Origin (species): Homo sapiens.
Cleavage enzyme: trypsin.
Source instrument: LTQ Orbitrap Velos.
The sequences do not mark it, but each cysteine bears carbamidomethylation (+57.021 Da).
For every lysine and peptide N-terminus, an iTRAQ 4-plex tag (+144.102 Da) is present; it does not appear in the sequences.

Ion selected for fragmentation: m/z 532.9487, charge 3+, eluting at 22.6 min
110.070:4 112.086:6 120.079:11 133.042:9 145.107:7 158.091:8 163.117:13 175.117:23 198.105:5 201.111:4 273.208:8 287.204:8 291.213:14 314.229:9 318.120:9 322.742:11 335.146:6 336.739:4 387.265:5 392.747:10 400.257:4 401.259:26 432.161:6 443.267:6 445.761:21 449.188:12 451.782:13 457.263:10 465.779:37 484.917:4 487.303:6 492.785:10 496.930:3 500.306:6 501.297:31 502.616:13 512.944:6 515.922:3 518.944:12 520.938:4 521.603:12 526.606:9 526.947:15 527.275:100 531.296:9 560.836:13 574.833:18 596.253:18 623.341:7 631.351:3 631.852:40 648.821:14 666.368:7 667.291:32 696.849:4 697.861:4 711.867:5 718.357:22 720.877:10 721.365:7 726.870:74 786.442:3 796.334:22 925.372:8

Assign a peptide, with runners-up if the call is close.
- RKVEEAFNCR [90%]

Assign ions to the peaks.
imm. R-NH3 112.086 | imm. F 120.079 | imm. C(cam) 133.042 | intact tag 145.107 | y(1)-NH3 158.091 | y(1) 175.117 | b(2)++ 287.204 | y(2)-NH3 318.120 | y(2) 335.146 | b(3)++ 336.739 | b(4)-NH3++ 392.747 | b(4)++ 401.259 | y(3)-NH3 432.161 | y(3) 449.188 | b(5)-NH3++ 457.263 | b(5)++ 465.779 | b(6)-NH3++ 492.785 | b(6)++ 501.297 | precursor-H2O+++ 526.947 | precursor-NH3+++ 527.275 | b(7)++ 574.833 | y(4) 596.253 | b(8)-NH3++ 623.341 | b(8)++ 631.852 | y(9)++ 648.821 | y(5) 667.291 | b(9)++ 711.867 | y(6) 796.334 | y(7) 925.372

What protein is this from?
Thimet oligopeptidase (THOP1, P52888), residues 238 to 247.